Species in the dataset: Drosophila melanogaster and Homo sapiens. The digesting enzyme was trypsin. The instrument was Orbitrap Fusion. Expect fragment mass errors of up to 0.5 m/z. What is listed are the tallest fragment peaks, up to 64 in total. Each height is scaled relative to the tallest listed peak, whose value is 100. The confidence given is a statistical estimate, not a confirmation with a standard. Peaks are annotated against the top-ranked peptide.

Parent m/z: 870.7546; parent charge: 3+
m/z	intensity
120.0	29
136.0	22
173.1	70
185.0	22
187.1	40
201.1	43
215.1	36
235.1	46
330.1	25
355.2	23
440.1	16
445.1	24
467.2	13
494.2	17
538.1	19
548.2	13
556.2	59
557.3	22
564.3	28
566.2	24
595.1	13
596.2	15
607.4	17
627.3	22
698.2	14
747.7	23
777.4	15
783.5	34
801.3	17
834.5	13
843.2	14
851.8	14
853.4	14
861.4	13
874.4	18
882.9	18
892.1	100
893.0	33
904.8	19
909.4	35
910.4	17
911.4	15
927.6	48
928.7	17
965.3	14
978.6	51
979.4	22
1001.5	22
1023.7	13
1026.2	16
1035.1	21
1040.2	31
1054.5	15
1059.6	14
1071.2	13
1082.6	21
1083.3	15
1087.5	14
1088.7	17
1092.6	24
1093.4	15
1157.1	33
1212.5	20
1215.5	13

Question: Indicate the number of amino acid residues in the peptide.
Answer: The peptide has 23 residues.

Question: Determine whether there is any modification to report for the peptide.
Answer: None.

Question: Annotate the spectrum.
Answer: 355.2 -> y3+ +HAK; 596.2 -> y5+ +QL; 909.4 -> y8+ +GQQ; 1040.2 -> y9+ +M; 556.2 -> y10++ +A; 1212.5 -> y11+ +T; 843.2 -> y15++; 892.1 -> y16++ +P; 595.1 -> y16+++; 927.6 -> y17++ +A; 1001.5 -> y18++ +F; 1082.6 -> y19++ +Y; 783.5 -> y21+++ +PS; 851.8 -> b15++; 201.1 -> y2-NH3+; 235.1 -> a2+; 120.0 -> imm. F; 136.0 -> imm. Y; 910.4 -> y8+ iso1

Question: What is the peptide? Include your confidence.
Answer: DFPSYFAPQTIMTAMGQQQLHAK
Estimated confidence: very high, 99%